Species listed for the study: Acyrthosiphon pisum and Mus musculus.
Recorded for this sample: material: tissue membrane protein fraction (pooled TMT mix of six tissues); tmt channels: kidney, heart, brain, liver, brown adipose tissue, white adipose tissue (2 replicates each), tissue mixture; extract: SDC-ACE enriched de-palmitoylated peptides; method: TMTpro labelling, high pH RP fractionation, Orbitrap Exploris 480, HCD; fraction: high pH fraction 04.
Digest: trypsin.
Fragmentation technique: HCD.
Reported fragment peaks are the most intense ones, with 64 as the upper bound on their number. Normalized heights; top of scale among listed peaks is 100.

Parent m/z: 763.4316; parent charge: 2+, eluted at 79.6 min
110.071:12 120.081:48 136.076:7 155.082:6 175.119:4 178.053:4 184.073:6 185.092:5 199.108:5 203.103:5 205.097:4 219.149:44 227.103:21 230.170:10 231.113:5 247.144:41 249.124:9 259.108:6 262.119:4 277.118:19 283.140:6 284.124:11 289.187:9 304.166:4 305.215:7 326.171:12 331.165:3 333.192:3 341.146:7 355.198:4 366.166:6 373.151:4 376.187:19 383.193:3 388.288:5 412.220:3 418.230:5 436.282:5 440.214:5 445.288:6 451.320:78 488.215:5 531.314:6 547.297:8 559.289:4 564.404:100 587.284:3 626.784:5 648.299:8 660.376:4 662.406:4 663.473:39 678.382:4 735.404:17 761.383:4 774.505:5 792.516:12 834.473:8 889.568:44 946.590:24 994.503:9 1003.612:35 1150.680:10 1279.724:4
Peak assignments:
y(1) +K(+304.21)	451.320
y(2) +L	564.404
y(3) +V	663.473
y(4) +E	792.516
y(5) +P	889.568
y(5)²⁺	445.288
y(6) +G	946.590
y(7) +G	1003.612
y(8) +F	1150.680
y(9) +E	1279.724
b(2) +VF	247.144
b(3) +E	376.187
y(4)-H2O	774.505
y(5)-H2O²⁺	436.282
a(2)	219.149
int(GP)	155.082
int(PE-CO)	199.108
int(FG)	205.097
int(PE)	227.103
int(FE-CO)	249.124
int(FE-H2O)	259.108
int(FGG)	262.119
int(FE)	277.118
int(GPE)	284.124
int(PEV)	326.171
int(GGPE)	341.146
int(GPEV)	383.193
imm F	120.081
tag ion	305.215
Possible peptides:
#1 VFEFGGPEVLK(+304.21) (0.99)
Modified residues: a TMTpro tag on K11
Intensity explained: 76%
Source protein: Quinone oxidoreductase (Cryz, P47199)
Location: 13-23
Taxon: Mus musculus
Observed mass: 1524.849 Da
Residues whose order the peaks leave open: V1-F2